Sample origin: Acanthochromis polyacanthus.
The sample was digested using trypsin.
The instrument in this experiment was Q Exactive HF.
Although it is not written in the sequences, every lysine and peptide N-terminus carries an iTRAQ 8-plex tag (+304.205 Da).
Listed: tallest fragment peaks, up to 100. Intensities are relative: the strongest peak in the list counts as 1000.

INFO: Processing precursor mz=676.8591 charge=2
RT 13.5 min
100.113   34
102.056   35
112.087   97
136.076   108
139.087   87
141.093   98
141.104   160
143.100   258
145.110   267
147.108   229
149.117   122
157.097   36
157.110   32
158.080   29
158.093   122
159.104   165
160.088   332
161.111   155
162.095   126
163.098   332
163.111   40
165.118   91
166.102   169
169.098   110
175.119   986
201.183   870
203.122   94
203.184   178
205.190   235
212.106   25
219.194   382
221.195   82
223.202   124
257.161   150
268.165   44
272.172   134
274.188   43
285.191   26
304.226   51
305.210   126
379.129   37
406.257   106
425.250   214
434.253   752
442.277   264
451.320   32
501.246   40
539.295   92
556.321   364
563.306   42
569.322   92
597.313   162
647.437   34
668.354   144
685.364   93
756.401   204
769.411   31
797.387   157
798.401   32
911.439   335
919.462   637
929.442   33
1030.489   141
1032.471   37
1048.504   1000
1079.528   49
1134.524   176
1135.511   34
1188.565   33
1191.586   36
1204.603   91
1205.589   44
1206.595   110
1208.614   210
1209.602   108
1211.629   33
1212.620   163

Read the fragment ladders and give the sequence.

The neutral mass is 1351.704 Da for the 2+ precursor at m/z 676.8591.

y ladder from the C-terminus, baseline water + proton = 19.018:
y1 175.119: +156.101 = R
y2 274.188: +99.069 = V
y4 442.277: +168.089 = tentatively A + P, order unknown
y5 556.321: +114.044 = N
y6 685.364: +129.043 = E
y7 756.401: +71.037 = A
y8 919.462: +163.061 = Y
Gap from the last y ion to MH+: 433.25 = E with the terminal +304.21

b ions: N-terminus first, starting mass one proton (1.007):
b1 434.253: +433.246 = E with the terminal +304.21
b2 597.313: +163.060 = Y
b3 668.354: +71.041 = A
b4 797.387: +129.033 = E
b5 911.439: +114.052 = N
b7 1079.528: +168.089 = tentatively A + P, order unknown
Difference between MH+ less water and the last b ion: 255.17 = tentatively R + V, order unknown

So far the sequence reads EYAEN<168.089>VR, with masses in place of the unread parts.

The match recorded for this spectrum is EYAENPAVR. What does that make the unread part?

- PA: calculated 168.090, observed 168.089
Peptide mass: 1351.704 Da (calculated).

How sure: secure, 99%
Matched peaks: 175.119 -> y1; 434.253 -> b1; 919.462 -> y8; 556.321 -> y5; 911.439 -> b5; 442.277 -> y4; 425.250 -> y4-NH3; 756.401 -> y7; 597.313 -> b2; 797.387 -> b4; 257.161 -> y2-NH3; 668.354 -> b3; 305.210 -> whole tag; 158.093 -> y1-NH3; 136.076 -> immonium Y; 406.257 -> a1; 112.087 -> immonium R-NH3; 685.364 -> y6; 569.322 -> a2; 539.295 -> y5-NH3; 1079.528 -> b7; 268.165 -> PAV internal; 274.188 -> y2; 102.056 -> immonium E; 157.110 -> y1-H2O